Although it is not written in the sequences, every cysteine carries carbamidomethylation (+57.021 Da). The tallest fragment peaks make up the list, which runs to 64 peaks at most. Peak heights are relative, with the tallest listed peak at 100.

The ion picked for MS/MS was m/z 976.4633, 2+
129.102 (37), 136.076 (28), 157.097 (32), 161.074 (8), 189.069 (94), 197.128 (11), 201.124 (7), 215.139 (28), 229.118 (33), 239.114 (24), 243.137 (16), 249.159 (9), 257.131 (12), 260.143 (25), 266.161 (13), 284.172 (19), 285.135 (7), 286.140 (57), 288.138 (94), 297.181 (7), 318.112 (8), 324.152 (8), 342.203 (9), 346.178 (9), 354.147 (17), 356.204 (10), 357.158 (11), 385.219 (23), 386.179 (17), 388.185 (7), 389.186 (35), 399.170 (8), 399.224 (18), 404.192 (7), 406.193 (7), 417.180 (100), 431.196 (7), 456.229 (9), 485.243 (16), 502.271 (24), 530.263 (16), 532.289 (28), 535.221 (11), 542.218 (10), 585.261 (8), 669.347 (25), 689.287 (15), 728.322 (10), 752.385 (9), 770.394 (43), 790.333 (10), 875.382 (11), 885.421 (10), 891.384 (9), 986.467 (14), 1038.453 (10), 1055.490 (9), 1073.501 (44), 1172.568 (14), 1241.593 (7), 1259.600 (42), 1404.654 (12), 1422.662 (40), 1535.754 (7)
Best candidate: MGVEIYSVSTDTHFTHK, probability 99%
Theoretical neutral mass: 1950.9146 Da; Mass error: -1.3 ppm; Bond coverage: 14 of 16; Protein: Alkyl hydroperoxide reductase C (ahpC, B4ETU3); Residues: 64-80; Precursor neutral mass: 1950.912 Da
Peak labels: 284.172 y2, 385.219 y3, 532.289 y4, 669.347 y5, 770.394 y6, 885.421 y7, 986.467 y8, 1073.501 y9, 1172.568 y10, 1259.600 y11, 1422.662 y12, 1535.754 y13, 189.069 b2, 288.138 b3, 417.180 b4, 530.263 b5, 129.102 y1-18, 266.161 y2-18, 752.385 y6-18, 1055.490 y9-18, 1241.593 y11-18, 1404.654 y12-18, 399.170 b4-18, 161.074 a2, 260.143 a3, 389.186 a4, 502.271 a5, 157.097 int. GV, 201.124 int. VE-28, 229.118 int. VE, 239.114 int. TH, 285.135 int. HF, 286.140 int. GVE, 342.203 int. VEI, 399.224 int. GVEI, 136.076 Imm-Y

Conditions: Organisms in this study: Candida albicans and Proteus mirabilis HI4320. Digestion: trypsin. For these measurements the instrument was Q Exactive HF.